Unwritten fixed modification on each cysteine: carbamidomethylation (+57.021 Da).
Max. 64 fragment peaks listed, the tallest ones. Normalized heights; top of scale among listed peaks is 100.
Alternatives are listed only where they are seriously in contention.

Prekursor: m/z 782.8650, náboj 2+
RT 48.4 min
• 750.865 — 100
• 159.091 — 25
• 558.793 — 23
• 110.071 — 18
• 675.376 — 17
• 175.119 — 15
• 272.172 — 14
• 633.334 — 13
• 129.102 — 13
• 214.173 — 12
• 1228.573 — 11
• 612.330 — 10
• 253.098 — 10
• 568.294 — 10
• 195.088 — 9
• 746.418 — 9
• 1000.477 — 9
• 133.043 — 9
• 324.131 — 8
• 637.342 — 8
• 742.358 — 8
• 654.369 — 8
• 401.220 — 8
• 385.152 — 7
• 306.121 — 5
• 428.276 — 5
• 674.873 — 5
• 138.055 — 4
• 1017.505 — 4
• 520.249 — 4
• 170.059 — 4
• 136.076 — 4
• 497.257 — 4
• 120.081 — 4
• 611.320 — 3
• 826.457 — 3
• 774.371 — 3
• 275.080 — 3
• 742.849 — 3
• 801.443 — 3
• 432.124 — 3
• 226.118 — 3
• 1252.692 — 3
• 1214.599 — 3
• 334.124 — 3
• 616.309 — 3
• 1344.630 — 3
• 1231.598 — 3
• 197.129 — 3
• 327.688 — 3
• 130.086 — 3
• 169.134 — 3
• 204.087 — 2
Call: WM[Oxidation]DVSEFPERPR
Assignment confidence: 0.99
Elemental formula: C69H101N19O21S
Calculated mass: 1563.7140 Da
Backbone bonds with an ion: 8 of 11
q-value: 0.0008
Taxon: Dreissena polymorpha
Neutral mass: 1563.715 Da
Stretches of unproven order: W1-M2, S5-E6, P8-E9
Fragment annotation:
• 750.865 — 100 <precursor-CH4SO^2>
• 159.091 — 25 <imm. W>
• 558.793 — 23 <y9^2>
• 110.071 — 18 <unassigned>
• 675.376 — 17 <unassigned>
• 175.119 — 15 <y1>
• 272.172 — 14 <y2>
• 633.334 — 13 <unassigned>
• 129.102 — 13 <unassigned>
• 214.173 — 12 <unassigned>
• 1228.573 — 11 <unassigned>
• 612.330 — 10 <unassigned>
• 253.098 — 10 <unassigned>
• 568.294 — 10 <unassigned>
• 195.088 — 9 <unassigned>
• 746.418 — 9 <unassigned>
• 1000.477 — 9 <y8-NH3>
• 133.043 — 9 <unassigned>
• 324.131 — 8 <unassigned>
• 637.342 — 8 <y5-NH3>
• 742.358 — 8 <unassigned>
• 654.369 — 8 <y5>
• 401.220 — 8 <y6^2>
• 385.152 — 7 <b3-CH4SO>
• 306.121 — 5 <a2>
• 428.276 — 5 <y3>
• 674.873 — 5 <unassigned>
• 138.055 — 4 <unassigned>
• 1017.505 — 4 <y8>
• 520.249 — 4 <unassigned>
• 170.059 — 4 <unassigned>
• 136.076 — 4 <unassigned>
• 497.257 — 4 <unassigned>
• 120.081 — 4 <imm. F>
• 611.320 — 3 <unassigned>
• 826.457 — 3 <unassigned>
• 774.371 — 3 <unassigned>
• 275.080 — 3 <unassigned>
• 742.849 — 3 <unassigned>
• 801.443 — 3 <y6>
• 432.124 — 3 <unassigned>
• 226.118 — 3 <unassigned>
• 1252.692 — 3 <unassigned>
• 1214.599 — 3 <y10-NH3>
• 334.124 — 3 <b2>
• 616.309 — 3 <y10^2>
• 1344.630 — 3 <unassigned>
• 1231.598 — 3 <y10>
• 197.129 — 3 <unassigned>
• 327.688 — 3 <unassigned>
• 130.086 — 3 <unassigned>
• 169.134 — 3 <unassigned>
• 204.087 — 2 <unassigned>
Probable co-eluting peptide: HGEPVIICNVDDTDTIAHANR, charge 3, m/z 783.04; its peaks: b2 195.09, b3 324.13, y4 497.26, b5 520.25, y5 568.29, b6 633.33, b7 746.42

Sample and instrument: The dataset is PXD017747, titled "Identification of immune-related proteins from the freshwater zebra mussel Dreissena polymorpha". Sample from Dreissena polymorpha. Digestion: trypsin. Note that the instrument was Q Exactive HF.